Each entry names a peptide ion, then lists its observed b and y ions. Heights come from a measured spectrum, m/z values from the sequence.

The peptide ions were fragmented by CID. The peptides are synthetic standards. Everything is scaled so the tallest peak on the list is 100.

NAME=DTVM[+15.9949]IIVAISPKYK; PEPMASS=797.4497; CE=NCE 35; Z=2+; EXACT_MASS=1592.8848
310.18 | 6 = y2+; 316.15 | 3 = b3+; 403.74 | 2 = y7++; 438.27 | 4 = y3+; 463.19 | 17 = b4+; 509.82 | 2 = y9++; 535.32 | 46 = y4+; 566.36 | 4 = y10++;
576.27 | 26 = b5+; 622.36 | 83 = y5+; 639.88 | 24 = y11++; 642.87 | 2 = b12++; 689.35 | 29 = b6+; 724.40 | 11 = b13++; 735.44 | 41 = y6+; 739.94 | 20 = y13++;
788.42 | 100 = b7+; 806.48 | 55 = y7+; 859.46 | 30 = b8+; 905.55 | 77 = y8+; 972.54 | 21 = b9+; 1018.63 | 67 = y9+; 1059.58 | 18 = b10+; 1131.71 | 24 = y10+;
1278.75 | 8 = y11+; 1447.79 | 9 = b13+
//

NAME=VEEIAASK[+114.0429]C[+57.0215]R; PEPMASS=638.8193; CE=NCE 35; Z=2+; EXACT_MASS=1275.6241
229.12 | 18 = b2+; 335.15 | 25 = y2+; 358.16 | 34 = b3+; 368.18 | 2 = y5++; 403.70 | 4 = y6++; 460.24 | 5 = y7++; 471.24 | 15 = b4+; 524.76 | 21 = y8++;
542.28 | 16 = b5+; 577.29 | 28 = y3+; 589.29 | 7 = y9++; 613.32 | 19 = b6+; 664.32 | 79 = y4+; 700.35 | 5 = b7+; 735.36 | 91 = y5+; 806.39 | 100 = y6+;
919.48 | 24 = y7+; 942.49 | 9 = b8+; 1048.52 | 14 = y8+; 1102.52 | 4 = b9+
//

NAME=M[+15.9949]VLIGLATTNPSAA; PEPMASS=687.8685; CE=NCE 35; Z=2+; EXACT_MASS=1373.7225
345.18 | 13 = y4+; 360.20 | 6 = b3+; 459.22 | 10 = y5+; 473.28 | 10 = b4+; 530.30 | 3 = b5+; 560.27 | 9 = y6+; 643.38 | 100 = b6+; 661.32 | 37 = y7+;
714.42 | 34 = b7+; 732.35 | 28 = y8+; 815.47 | 8 = b8+; 845.44 | 5 = y9+; 902.46 | 12 = y10+; 916.52 | 11 = b9+; 1015.54 | 7 = y11+; 1030.56 | 26 = b10+;
1128.63 | 1 = y12+; 1214.64 | 5 = b12+
//

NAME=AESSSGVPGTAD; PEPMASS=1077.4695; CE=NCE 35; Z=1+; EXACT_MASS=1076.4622
460.20 | 100 = y5+; 559.27 | 1 = y6+; 616.29 | 1 = y7+; 618.27 | 8 = b7+; 703.33 | 2 = y8+; 715.33 | 2 = b8+; 772.35 | 2 = b9+; 790.36 | 2 = y9+;
873.39 | 17 = b10+; 877.39 | 3 = y10+; 944.43 | 29 = b11+
//

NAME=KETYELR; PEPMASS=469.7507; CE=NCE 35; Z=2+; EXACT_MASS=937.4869
175.12 | 7 = y1+; 258.14 | 7 = b2+; 288.20 | 88 = y2+; 359.19 | 2 = b3+; 417.25 | 7 = y3+; 580.31 | 10 = y4+; 651.30 | 40 = b5+; 681.36 | 88 = y5+;
764.38 | 5 = b6+; 810.40 | 100 = y6+
//

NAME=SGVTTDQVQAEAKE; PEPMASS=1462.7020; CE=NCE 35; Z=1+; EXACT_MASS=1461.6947
446.22 | 4 = b5+; 476.24 | 4 = y4+; 547.27 | 9 = y5+; 561.25 | 7 = b6+; 675.33 | 40 = y6+; 689.31 | 21 = b7+; 774.40 | 32 = y7+; 788.38 | 51 = b8+;
902.46 | 100 = y8+; 916.44 | 42 = b9+; 987.47 | 52 = b10+; 1017.48 | 42 = y9+; 1116.52 | 80 = b11+; 1118.53 | 34 = y10+; 1187.55 | 82 = b12+; 1219.58 | 57 = y11+;
1315.65 | 33 = b13+; 1318.65 | 17 = y12+; 1375.67 | 7 = y13+
//

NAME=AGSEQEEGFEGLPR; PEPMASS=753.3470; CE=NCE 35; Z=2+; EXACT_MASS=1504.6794
272.17 | 100 = y2+; 345.14 | 7 = b4+; 385.26 | 16 = y3+; 388.21 | 1 = y7++; 442.28 | 79 = y4+; 452.73 | 3 = y8++; 473.20 | 12 = b5+; 517.25 | 2 = y9++;
571.32 | 65 = y5+; 581.28 | 7 = y10++; 602.24 | 22 = b6+; 645.80 | 25 = y11++; 689.32 | 33 = y12++; 717.83 | 8 = y13++; 718.39 | 32 = y6+; 731.28 | 46 = b7+;
775.41 | 94 = y7+; 788.31 | 5 = b8+; 904.45 | 67 = y8+; 935.37 | 32 = b9+; 1033.49 | 52 = y9+; 1064.42 | 27 = b10+; 1121.44 | 11 = b11+; 1161.55 | 24 = y10+;
1234.52 | 71 = b12+; 1290.60 | 5 = y11+; 1331.57 | 4 = b13+; 1377.63 | 3 = y12+
//

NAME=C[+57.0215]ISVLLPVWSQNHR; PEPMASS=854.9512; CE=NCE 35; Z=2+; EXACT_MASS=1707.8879
274.12 | 2 = b2+; 312.18 | 1 = y2+; 361.15 | 2 = b3+; 460.22 | 3 = b4+; 512.26 | 3 = y8++; 554.28 | 3 = y4+; 568.80 | 2 = y9++; 573.31 | 8 = b5+;
625.34 | 3 = y10++; 641.31 | 9 = y5+; 674.88 | 3 = y11++; 686.39 | 8 = b6+; 718.39 | 7 = y12++; 767.90 | 2 = b13++; 774.94 | 1 = y13++; 783.44 | 2 = b7+;
827.39 | 34 = y6+; 882.51 | 2 = b8+; 926.46 | 3 = y7+; 1023.51 | 100 = y8+; 1068.59 | 2 = b9+; 1136.60 | 25 = y9+; 1155.62 | 2 = b10+; 1249.68 | 13 = y10+;
1348.75 | 2 = y11+; 1435.78 | 2 = y12+; 1534.78 | 2 = b13+
//

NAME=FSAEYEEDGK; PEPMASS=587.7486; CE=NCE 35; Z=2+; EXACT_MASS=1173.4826
204.13 | 5 = y2+; 235.11 | 21 = b2+; 289.13 | 2 = y5++; 306.14 | 3 = b3+; 319.16 | 7 = y3+; 370.66 | 2 = y6++; 435.19 | 17 = b4+; 448.20 | 12 = y4+;
470.70 | 10 = y8++; 514.21 | 5 = y9++; 577.25 | 22 = y5+; 598.25 | 4 = b5+; 727.29 | 5 = b6+; 740.31 | 85 = y6+; 856.34 | 4 = b7+; 869.35 | 45 = y7+;
940.39 | 100 = y8+; 971.36 | 11 = b8+; 1027.42 | 25 = y9+; 1028.38 | 12 = b9+
//

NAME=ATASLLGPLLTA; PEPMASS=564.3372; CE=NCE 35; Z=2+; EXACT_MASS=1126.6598
173.09 | 3 = b2+; 191.10 | 31 = y2+; 244.13 | 2 = b3+; 304.19 | 7 = y3+; 331.16 | 6 = b4+; 417.27 | 13 = y4+; 444.25 | 44 = b5+; 514.32 | 50 = y5+;
557.33 | 100 = b6+; 571.34 | 74 = y6+; 614.35 | 12 = b7+; 684.43 | 80 = y7+; 797.51 | 9 = y8+; 824.49 | 15 = b9+; 884.55 | 6 = y9+; 937.57 | 63 = b10+;
955.58 | 2 = y10+; 1038.62 | 9 = b11+; 1056.63 | 1 = y11+
//